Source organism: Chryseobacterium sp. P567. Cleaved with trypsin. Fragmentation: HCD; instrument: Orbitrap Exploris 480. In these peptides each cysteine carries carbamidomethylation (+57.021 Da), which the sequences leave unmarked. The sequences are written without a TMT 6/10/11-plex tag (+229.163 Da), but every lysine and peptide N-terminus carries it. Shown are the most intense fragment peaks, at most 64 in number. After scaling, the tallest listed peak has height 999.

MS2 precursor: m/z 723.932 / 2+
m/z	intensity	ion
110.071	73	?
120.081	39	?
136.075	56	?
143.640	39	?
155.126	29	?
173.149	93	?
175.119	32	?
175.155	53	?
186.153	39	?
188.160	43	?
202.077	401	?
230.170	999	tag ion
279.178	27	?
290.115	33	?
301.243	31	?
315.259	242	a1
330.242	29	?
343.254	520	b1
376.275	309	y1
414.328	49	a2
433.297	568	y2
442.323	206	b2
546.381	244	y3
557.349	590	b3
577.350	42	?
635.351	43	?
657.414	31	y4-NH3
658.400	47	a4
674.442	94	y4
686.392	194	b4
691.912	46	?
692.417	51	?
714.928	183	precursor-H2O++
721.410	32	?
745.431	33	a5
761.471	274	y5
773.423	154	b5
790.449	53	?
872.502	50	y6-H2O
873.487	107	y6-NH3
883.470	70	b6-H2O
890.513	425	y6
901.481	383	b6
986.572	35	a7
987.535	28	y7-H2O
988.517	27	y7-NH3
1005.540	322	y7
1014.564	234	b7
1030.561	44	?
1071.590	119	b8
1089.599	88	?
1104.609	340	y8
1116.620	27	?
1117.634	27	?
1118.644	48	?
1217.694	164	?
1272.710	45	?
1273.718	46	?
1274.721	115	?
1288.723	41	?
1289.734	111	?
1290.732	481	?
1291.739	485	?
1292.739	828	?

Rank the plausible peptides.
LVDESQIGK [0.99]

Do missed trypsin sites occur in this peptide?
None present.

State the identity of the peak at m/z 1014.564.
Assignment for m/z 1014.564: b7, i.e. the first 7 residues (LVDESQI), charge 1+.

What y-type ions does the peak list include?
y1, y2, y3, y4, y5, y6, y7 and y8.